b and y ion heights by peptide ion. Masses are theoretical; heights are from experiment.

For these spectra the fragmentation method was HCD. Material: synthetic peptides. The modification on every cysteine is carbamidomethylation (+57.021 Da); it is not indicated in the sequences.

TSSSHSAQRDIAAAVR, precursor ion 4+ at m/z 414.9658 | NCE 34
175.12	20	y1
189.09	4	b2
274.19	4	y2
294.12	3	b6²⁺
345.22	10	y3
416.26	16	y4
432.24	26	y12³⁺
436.26	3	y8²⁺
461.25	9	y13³⁺
487.30	16	y5
490.26	8	y14³⁺
500.29	7	y9²⁺
519.27	17	y15³⁺
529.24	3	b10²⁺
535.81	24	y10²⁺
579.32	100	y11²⁺
600.38	8	y6
647.85	24	y12²⁺
691.37	15	y13²⁺
715.41	6	y7
734.88	2	y14²⁺

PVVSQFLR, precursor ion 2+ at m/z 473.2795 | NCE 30
175.12	5	y1
197.13	40	b2
288.20	1	y2
296.20	5	b3
435.27	3	y3
563.33	5	y4
650.36	41	y5
749.43	100	y6
848.50	28	y7

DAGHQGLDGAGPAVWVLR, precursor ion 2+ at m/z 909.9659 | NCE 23
175.12	25	y1
288.20	12	y2
381.15	51	b4
387.27	14	y3
509.21	67	b5
566.23	15	b6
573.35	41	y4
574.26	3	b13²⁺
672.42	5	y5
679.32	38	b7
719.89	13	y14²⁺
788.42	30	y15²⁺
794.34	100	b8
816.93	45	y16²⁺
840.51	21	y7
851.36	10	b9
852.45	70	y17²⁺
897.53	64	y8
922.40	65	b10
968.57	10	y9
979.42	20	b11
1025.59	96	y10
1140.62	44	y11
1147.51	4	b13
1246.58	29	b14
1253.70	6	y12
1310.72	57	y13
1432.66	5	b15
1438.78	26	y14
1531.73	5	b16

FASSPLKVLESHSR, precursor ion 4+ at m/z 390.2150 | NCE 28
175.12	5	y1
200.11	10	y3²⁺
219.11	14	b2
243.62	22	y4²⁺
262.15	16	y2
308.15	3	y5²⁺
319.18	2	y8³⁺
364.69	9	y6²⁺
389.23	100	y10³⁺
393.18	1	b4
399.21	12	y3
414.22	10	y7²⁺
418.24	35	y11³⁺
447.25	17	y12³⁺
470.93	16	y13³⁺
478.27	41	y8²⁺
486.24	28	y4
534.81	18	y9²⁺
583.34	81	y10²⁺
615.28	28	y5
626.85	31	y11²⁺
670.37	17	y12²⁺
728.37	31	y6
827.44	25	y7
955.53	9	y8
1068.62	2	y9

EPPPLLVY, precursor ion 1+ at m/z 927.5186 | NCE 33
227.10	11	b2
281.15	3	y2
324.16	11	b3
534.29	5	b5
604.37	6	y5
647.38	19	b6
701.42	100	y6
746.44	11	b7
798.48	15	y7

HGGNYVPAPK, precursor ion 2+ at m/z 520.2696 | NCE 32
147.11	10	y1
195.09	18	b2
244.17	100	y2
252.11	2	b3
314.65	8	b6²⁺
315.20	8	y3
363.17	4	b7²⁺
366.15	5	b4
412.26	45	y4
511.32	2	y5
529.22	25	b5
628.28	56	b6
674.39	1	y6
725.34	3	b7
788.43	1	y7
796.37	37	b8
845.45	9	y8
902.47	25	y9

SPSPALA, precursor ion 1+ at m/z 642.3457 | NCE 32
185.09	36	b2
203.14	28	y2
272.12	19	b3
274.18	5	y3
371.23	100	y4
440.21	31	b5
458.26	13	y5
553.30	25	b6
555.31	7	y6